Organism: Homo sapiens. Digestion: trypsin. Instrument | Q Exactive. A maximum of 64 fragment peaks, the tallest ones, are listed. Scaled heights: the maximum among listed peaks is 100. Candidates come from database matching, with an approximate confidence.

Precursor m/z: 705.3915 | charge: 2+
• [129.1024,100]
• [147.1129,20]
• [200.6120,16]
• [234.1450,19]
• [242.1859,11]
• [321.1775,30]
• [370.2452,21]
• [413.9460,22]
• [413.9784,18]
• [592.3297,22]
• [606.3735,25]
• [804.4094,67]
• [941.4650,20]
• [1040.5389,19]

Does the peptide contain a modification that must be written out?
Nope.

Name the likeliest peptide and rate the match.
  LKQVHPDTGISSK (0.99)

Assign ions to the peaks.
129.1024 [y1-H2O]; 147.1129 [y1]; 234.1450 [y2]; 242.1859 [b2]; 321.1775 [y3]; 370.2452 [b3]; 592.3297 [y6]; 606.3735 [b5]; 804.4094 [y8]; 941.4650 [y9]; 1040.5389 [y10]

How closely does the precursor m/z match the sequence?
Error in ppm: +0.7 (calculated m/z 705.3910).

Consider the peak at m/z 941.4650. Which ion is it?
m/z 941.4650 is identified as y9, representing the last 9 residues (HPDTGISSK), charge 1+.